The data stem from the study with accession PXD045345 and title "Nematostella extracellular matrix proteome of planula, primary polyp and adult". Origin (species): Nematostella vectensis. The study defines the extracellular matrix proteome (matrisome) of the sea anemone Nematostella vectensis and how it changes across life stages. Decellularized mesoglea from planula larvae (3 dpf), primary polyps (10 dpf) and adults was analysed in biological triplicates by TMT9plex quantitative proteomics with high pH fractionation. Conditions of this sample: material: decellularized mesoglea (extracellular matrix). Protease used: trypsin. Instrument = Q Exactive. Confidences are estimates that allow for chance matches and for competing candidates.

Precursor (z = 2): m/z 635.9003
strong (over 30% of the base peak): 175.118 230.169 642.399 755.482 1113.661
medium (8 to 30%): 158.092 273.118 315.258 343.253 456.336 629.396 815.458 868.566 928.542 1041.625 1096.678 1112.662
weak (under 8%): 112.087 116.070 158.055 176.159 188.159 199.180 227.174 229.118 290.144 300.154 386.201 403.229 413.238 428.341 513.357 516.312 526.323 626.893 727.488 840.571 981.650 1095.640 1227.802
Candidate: (+229.16)-LLGELLLDR
Probability correct: 0.99
Other possibilities: -
Modifications: a TMT 6/10/11-plex tag on the N-terminus
Elemental formula: C55[13C]4H104N13[15N]O16
Calculated mass: 1269.7859 Da
Explained intensity: 79%
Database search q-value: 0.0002
Assigned peaks:
175.12 → y1
290.14 → y2
403.23 → y3
516.31 → y4
629.40 → y5
815.46 → y7
928.54 → y8
343.25 → b1
456.34 → b2
513.36 → b3
642.40 → b4
755.48 → b5
868.57 → b6
981.65 → b7
1096.68 → b8
158.09 → y1-NH3
273.12 → y2-NH3
386.20 → y3-NH3
315.26 → a1
428.34 → a2
727.49 → a5
840.57 → a6
626.89 → precursor-H2O++
199.18 → int. LL-CO
227.17 → int. LL
229.12 → int. LD
300.15 → int. LGE
413.24 → int. LGEL
112.09 → R-NH3 immonium
230.17 → intact tag